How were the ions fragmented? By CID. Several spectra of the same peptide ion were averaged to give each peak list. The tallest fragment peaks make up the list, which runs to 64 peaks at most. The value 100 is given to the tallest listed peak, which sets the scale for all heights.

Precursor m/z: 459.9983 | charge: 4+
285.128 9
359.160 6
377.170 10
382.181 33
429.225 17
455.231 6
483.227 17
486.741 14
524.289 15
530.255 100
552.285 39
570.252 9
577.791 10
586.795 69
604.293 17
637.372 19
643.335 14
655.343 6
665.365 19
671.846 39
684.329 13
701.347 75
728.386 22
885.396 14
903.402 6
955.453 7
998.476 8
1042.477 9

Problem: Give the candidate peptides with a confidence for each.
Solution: PFHLGLLSDRPGGISDR (very strong, 99%)

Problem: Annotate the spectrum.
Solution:
285.128  internal FH
359.160  y3-H2O
377.170  y3
382.181  b3
429.225  y8^2
455.231  internal FHLG
486.741  y9^2
524.289  a5
530.255  y10^2
552.285  b5
577.791  y11-H2O^2
586.795  y11^2
604.293  y6
637.372  a6
643.335  y12^2
665.365  b6
671.846  y13^2
701.347  y7
728.386  y14^2
1042.477  y10-NH3

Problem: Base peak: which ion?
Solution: That peak, m/z 530.255, is y10^2: the last 10 residues (SDRPGGISDR), charge 2+.

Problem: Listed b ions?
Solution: b3, b5 and b6.

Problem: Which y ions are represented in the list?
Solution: y3, y6, y7, y8, y9, y10, y11, y12, y13 and y14.

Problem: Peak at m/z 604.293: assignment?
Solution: m/z 604.293 is labelled y6, which refers to the last 6 residues (GGISDR), charge 1+.